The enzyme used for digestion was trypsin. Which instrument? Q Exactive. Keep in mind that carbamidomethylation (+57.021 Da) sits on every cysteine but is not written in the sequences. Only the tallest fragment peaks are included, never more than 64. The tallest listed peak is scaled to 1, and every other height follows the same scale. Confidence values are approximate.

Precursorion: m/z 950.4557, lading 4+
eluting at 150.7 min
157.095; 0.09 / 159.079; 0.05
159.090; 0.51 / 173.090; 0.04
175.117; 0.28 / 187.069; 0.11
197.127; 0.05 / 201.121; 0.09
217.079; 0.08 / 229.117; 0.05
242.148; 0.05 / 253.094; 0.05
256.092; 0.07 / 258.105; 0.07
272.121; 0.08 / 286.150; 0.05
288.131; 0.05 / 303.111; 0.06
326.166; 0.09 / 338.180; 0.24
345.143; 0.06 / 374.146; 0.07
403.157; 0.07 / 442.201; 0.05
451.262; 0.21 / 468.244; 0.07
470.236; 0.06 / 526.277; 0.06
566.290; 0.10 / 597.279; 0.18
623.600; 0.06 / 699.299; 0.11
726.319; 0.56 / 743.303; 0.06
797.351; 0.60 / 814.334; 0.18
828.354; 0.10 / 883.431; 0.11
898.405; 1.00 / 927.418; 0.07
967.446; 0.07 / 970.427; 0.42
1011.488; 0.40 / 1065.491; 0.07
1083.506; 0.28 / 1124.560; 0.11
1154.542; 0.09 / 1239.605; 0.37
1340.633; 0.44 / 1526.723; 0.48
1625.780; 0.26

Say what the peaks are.
* 175.12 = y1 +R
* 338.18 = y2 +Y
* 451.26 = y3 +L
* 566.29 = y4 +D
* 726.32 = y5 +C
* 797.35 = y6 +A
* 898.41 = y7 +T
* 1011.49 = y8 +L
* 1124.56 = y9 +L
* 1239.61 = y10 +D
* 1526.72 = y12 +WT
* 1625.78 = y13 +V
* 157.10 = b2 +GV
* 272.12 = b3 +D
* 468.24 = b5 +PV
* 597.28 = b6 +E
* 828.35 = b8 +CA
* 970.43 = b10 +AA
* 1083.51 = b11 +I
* 1154.54 = b12 +A
* 1340.63 = b14 +GE
* 1065.49 = b11-H2O
* 173.09 = internal-TA
* 187.07 = internal-GE
* 197.13 = internal-PV
* 201.12 = internal-TV
* 217.08 = internal-ES
* 229.12 = internal-VE
* 242.15 = internal-IAG
* 258.11 = internal-AGE
* 286.15 = internal-VW
* 288.13 = internal-TW
* 303.11 = internal-CAA
* 326.17 = internal-PVE
* 374.15 = internal-CAAA
* 403.16 = internal-WTD
* 159.09 = imm(W)

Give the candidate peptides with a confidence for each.
GVDPVECAAAIAGESSTATWTVVWTDLLTACDLYR
Posterior probability: 0.99

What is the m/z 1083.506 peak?
At m/z 1083.506: b11, corresponding to the first 11 residues (GVDPVECAAAI), charge 1+.

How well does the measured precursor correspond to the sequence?
The calculated m/z equals 950.4552; accordingly, the error equals +0.5 ppm.

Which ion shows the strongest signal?
Identity of m/z 898.405: y7 - the last 7 residues (TACDLYR), charge 1+.